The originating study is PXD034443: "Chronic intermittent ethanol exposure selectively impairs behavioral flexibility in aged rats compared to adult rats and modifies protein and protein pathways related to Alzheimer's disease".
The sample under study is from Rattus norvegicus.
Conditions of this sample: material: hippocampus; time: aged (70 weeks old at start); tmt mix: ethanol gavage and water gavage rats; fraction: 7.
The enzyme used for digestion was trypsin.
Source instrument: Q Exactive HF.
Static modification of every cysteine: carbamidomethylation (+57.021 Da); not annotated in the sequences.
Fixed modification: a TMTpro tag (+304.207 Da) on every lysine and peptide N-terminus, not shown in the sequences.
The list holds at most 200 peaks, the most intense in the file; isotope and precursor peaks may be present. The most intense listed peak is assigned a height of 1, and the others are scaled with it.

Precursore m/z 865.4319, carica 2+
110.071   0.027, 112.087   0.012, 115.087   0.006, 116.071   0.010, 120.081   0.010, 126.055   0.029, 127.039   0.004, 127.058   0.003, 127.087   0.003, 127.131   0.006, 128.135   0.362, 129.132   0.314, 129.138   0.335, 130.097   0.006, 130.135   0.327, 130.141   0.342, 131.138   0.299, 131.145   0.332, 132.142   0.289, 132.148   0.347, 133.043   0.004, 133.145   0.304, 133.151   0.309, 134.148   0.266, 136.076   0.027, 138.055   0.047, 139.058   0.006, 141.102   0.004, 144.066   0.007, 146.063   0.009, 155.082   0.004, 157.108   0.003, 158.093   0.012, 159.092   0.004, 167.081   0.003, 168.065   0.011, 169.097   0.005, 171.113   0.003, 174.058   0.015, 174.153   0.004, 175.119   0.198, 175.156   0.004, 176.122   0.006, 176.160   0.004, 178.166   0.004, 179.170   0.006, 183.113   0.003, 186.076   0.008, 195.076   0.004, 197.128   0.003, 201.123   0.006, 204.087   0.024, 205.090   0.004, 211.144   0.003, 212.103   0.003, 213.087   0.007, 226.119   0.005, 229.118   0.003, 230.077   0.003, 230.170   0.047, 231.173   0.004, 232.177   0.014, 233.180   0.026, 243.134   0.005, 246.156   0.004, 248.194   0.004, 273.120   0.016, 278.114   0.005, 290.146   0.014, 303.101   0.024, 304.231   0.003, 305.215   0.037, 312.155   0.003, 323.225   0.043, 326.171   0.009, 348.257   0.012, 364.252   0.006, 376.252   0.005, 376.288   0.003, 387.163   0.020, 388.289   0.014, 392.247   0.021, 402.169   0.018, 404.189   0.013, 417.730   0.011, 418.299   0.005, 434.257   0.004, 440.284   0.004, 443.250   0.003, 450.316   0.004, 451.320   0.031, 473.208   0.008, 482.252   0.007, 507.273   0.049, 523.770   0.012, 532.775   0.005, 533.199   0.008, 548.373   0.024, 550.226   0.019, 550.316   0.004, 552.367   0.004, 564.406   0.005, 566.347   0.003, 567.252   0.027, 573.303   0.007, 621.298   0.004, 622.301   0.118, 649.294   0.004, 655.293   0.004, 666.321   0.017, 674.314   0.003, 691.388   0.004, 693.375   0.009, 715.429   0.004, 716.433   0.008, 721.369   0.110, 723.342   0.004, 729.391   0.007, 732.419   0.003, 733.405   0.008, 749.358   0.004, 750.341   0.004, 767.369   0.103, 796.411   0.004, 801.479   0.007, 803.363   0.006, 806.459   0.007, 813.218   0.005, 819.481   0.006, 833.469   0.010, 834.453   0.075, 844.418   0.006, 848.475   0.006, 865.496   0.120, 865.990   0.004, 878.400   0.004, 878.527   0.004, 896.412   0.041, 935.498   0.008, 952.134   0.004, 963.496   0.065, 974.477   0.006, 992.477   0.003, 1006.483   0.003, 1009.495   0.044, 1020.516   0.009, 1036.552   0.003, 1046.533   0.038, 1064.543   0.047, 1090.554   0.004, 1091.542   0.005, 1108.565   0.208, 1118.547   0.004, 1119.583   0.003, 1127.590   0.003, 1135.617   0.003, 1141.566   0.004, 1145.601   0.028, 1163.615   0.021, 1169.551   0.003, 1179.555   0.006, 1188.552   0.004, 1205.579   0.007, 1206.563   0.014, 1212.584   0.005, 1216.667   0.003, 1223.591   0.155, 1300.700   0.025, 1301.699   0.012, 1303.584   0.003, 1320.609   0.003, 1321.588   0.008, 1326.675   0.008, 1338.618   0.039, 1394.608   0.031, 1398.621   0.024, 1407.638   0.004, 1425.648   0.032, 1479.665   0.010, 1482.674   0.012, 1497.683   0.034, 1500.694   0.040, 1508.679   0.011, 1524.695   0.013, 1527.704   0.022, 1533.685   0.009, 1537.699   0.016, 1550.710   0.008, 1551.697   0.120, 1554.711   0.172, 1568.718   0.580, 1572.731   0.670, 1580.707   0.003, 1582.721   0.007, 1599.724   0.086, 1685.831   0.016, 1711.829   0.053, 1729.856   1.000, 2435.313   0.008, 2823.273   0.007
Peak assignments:
1729.856,p
128.135,reporter
132.148,reporter
130.141,reporter
129.138,reporter
131.145,reporter
130.135,reporter
129.132,reporter
133.151,reporter
133.145,reporter
131.138,reporter
132.142,reporter
134.148,reporter
1108.565,y9
175.119,y1
1223.591,y10
622.301,b3
721.369,b4
767.369,y6
834.453,b5
963.496,b6
507.273,b2
1064.543,b7
1009.495,y8
896.412,y7
1338.618,y11
1046.533,b7-H2O
305.215,tag ion
1145.601,b8-H2O
567.252,y4
136.076,imm Y
1163.615,b8
392.247,b1
387.163,y3-NH3
550.226,y4-NH3
666.321,y5
273.120,y2-NH3
1206.563,y10-NH3
290.146,y2
404.189,y3
112.087,imm R-NH3
158.093,y1-NH3
693.375,a4
935.498,a6
1326.675,b9
1321.588,y11-NH3
1205.579,y10-H2O
806.459,a5
364.252,a1
127.131,reporter
176.122,y1 iso1
1091.542,y9-NH3
878.400,y7-H2O
749.358,y6-H2O
1090.554,y9-H2O
750.341,y6-NH3
649.294,y5-NH3
992.477,y8-NH3
443.250,internal VIET
1036.552,a7
1320.609,y11-H2O
157.108,y1-H2O
1135.617,a8
What it could be:
#1 SDDVIETVYNDR (confidence 99%)
Bonds covered: 11 of 11 | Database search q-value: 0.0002 | Residues the ladder does not order: none